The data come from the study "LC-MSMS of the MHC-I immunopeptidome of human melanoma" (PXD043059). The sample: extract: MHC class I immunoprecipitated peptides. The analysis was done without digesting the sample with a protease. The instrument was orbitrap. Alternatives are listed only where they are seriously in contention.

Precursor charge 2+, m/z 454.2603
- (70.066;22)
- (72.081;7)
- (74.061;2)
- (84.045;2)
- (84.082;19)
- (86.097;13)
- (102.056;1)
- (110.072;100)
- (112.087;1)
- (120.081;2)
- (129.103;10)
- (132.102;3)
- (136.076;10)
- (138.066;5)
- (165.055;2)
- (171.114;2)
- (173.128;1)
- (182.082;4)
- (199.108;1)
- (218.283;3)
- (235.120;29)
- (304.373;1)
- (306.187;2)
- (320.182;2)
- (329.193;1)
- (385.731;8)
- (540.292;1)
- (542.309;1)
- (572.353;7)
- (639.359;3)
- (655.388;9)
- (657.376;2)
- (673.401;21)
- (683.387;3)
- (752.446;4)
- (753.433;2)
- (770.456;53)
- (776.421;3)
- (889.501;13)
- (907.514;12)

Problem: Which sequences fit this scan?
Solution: HPTARNVL [0.98]

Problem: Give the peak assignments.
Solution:
70.07 → immonium P
72.08 → immonium V
74.06 → immonium T
86.10 → immonium L/I
110.07 → immonium H
112.09 → immonium R-NH3
132.10 → y1
171.11 → int. PT-CO
199.11 → int. PT
235.12 → b2
329.19 → int. TAR
385.73 → y7^2+
540.29 → int. PTARN
572.35 → y5
639.36 → int. PTARNV
655.39 → y6-H2O
673.40 → y6
752.45 → y7-H2O
753.43 → y7-NH3
770.46 → y7
776.42 → b7
907.51 → precursor

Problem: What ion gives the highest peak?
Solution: m/z 110.072 is labelled immonium H, which refers to the immonium ion of histidine.

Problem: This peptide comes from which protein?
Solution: Coronin-1C (CORO1C, Q9ULV4), residues 139 to 146; it is shared, with other genes numbering 2.

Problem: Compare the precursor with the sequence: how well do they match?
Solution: The calculated m/z comes out at 454.2591, for an error of +2.7 ppm.

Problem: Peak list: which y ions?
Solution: y1, y5, y6 and y7.